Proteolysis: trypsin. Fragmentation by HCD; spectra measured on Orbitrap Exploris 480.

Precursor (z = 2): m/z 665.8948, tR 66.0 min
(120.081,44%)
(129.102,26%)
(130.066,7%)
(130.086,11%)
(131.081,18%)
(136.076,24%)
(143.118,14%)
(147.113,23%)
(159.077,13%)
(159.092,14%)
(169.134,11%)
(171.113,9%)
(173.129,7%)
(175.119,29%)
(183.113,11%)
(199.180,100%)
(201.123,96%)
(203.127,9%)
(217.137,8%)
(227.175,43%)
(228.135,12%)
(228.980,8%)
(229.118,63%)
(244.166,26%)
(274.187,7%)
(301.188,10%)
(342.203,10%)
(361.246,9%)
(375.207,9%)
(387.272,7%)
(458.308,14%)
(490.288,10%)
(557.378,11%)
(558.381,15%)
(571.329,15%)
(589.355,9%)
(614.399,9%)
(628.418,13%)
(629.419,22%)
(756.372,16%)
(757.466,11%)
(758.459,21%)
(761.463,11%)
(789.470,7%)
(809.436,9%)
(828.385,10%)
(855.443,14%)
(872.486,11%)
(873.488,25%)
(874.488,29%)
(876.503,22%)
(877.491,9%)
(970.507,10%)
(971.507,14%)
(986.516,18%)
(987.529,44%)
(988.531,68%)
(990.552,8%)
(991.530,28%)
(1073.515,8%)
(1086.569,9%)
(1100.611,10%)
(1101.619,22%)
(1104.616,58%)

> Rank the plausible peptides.
LILDSSLVETLK
Probability: 0.99
Also possible: none close

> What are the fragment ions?
129.102 → y1-H2O
130.086 → y1-NH3
147.113 → y1
199.180 → a2
227.175 → b2
342.203 → int(ILD)
361.246 → y3
490.288 → y4
589.355 → y5
789.470 → y7
876.503 → y8
991.530 → y9
1104.616 → y10

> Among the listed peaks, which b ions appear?
b2.

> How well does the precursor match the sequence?
Theoretical m/z 665.8950; mass error -0.4 ppm.

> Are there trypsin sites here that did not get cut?
Missed sites: 0.

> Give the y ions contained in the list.
y1, y3, y4, y5, y7, y8, y9 and y10.